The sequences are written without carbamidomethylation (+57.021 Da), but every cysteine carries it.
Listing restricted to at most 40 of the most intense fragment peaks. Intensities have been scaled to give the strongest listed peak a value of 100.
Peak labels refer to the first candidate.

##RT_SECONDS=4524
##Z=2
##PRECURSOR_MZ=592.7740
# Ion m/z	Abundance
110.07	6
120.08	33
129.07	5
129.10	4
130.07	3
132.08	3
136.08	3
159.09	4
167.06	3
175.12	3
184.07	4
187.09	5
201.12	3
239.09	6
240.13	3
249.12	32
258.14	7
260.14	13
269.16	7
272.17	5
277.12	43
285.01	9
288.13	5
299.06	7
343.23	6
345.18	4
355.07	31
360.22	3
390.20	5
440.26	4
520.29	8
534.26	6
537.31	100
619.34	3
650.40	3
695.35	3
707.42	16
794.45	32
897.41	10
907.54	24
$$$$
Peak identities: 360.22 (y4); 695.35 (y7 +FGM); 897.41 (y9 +SD); 288.13 (b2 +TW); 129.10 (y1-H2O); 260.14 (a2); 120.08 (imm F); 159.09 (imm W)
Possible peptides:
1. TWSDFGMGVGK	0.90
Modifications: none
Calculated monoisotopic mass: 1183.5332 Da
Precursor error: +0.2 ppm
Intensity explained: 16%
Species: Phaffia rhodozyma
Neutral mass: 1183.533 Da

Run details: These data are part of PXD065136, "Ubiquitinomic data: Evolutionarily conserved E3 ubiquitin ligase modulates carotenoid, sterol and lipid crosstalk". The origin of the sample is Phaffia rhodozyma. The sample: strain: CBS 6938; material: cells; time: 12 h culture; extract: K-ε-GG ubiquitin remnant peptide enrichment. Digestion enzyme: trypsin. The peptide ions were fragmented by HCD; the mass spectrometer was Q Exactive HF-X.